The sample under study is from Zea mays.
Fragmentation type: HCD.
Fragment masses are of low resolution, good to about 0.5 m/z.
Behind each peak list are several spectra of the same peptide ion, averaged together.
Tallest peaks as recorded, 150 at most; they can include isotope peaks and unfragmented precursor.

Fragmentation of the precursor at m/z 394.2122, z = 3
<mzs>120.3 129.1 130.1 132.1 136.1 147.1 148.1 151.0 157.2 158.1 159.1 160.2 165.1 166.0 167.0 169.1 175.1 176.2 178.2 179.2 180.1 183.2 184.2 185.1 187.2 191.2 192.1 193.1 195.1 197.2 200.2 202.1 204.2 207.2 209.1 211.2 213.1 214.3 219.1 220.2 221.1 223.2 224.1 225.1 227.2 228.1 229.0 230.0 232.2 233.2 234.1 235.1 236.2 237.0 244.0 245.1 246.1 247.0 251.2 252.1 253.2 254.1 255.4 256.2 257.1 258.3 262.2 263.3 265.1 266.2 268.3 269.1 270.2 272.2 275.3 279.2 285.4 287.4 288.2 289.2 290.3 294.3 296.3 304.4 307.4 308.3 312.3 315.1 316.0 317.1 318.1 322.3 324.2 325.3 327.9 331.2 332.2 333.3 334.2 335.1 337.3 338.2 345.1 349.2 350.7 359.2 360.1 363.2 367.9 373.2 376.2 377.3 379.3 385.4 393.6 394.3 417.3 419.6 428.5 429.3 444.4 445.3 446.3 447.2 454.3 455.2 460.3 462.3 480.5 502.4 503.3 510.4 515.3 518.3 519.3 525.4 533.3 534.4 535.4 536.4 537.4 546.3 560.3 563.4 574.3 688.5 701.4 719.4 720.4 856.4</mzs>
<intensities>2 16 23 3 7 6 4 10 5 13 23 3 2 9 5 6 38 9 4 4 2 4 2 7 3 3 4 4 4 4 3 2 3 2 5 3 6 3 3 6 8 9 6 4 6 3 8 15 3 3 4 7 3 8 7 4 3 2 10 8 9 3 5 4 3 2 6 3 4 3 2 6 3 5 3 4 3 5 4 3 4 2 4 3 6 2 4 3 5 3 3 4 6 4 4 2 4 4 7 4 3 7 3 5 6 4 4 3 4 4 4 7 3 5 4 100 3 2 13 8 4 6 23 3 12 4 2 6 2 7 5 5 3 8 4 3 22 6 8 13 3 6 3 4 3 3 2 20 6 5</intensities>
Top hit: KPVHWSPSSR
Certainty: 99%
Molecular formula: C53H81N17O14
Order taken from the database: K1-V3
Peak assignments:
imm W: 159.1
y1: 175.1
y2: 262.2
y3: 349.2
y7^2: 428.5
y4: 446.3
y4 iso1: 447.2
b8^2: 460.3
b4: 462.3
y5: 533.3
y5 iso1: 534.4
y6: 719.4
y6 iso1: 720.4
y7: 856.4